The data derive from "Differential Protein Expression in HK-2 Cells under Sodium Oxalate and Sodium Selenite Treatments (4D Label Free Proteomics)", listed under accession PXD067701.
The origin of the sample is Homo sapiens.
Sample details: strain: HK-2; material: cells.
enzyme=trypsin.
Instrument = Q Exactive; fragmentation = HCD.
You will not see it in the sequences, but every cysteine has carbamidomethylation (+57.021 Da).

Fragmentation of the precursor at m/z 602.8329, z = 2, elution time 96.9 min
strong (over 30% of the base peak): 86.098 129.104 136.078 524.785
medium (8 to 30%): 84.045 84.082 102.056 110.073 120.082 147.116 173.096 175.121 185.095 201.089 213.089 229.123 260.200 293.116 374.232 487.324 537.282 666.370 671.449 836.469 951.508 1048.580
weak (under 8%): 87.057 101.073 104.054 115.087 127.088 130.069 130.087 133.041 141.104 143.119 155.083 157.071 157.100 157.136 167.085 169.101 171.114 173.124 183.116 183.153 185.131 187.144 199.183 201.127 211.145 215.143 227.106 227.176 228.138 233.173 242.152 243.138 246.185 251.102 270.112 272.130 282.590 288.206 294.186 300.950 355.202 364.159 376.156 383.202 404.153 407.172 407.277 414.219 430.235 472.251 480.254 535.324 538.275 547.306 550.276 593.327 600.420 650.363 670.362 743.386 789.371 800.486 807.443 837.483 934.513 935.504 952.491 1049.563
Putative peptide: GVPDGIMQFIK
Reliability: 99%
Mods: none | Error: +15.8 ppm | Explained intensity: 44% | Bond coverage: 8 of 10 | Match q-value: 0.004 | Organism: Homo sapiens
Peak annotations: Q-NH3 immonium = 84.045, K-NH3 immonium = 84.082, L/I immonium = 86.098, Q immonium = 101.073, M immonium = 104.054, F immonium = 120.082, a2 = 129.104, y1-NH3 = 130.087, y1 = 147.116, b2 = 157.100, y2 = 260.200, PDG internal = 270.112, y3 = 407.277, y9^2+ = 524.785, y4 = 535.324, y5 = 666.370, y7 = 836.469, y8 = 951.508, y9 = 1048.580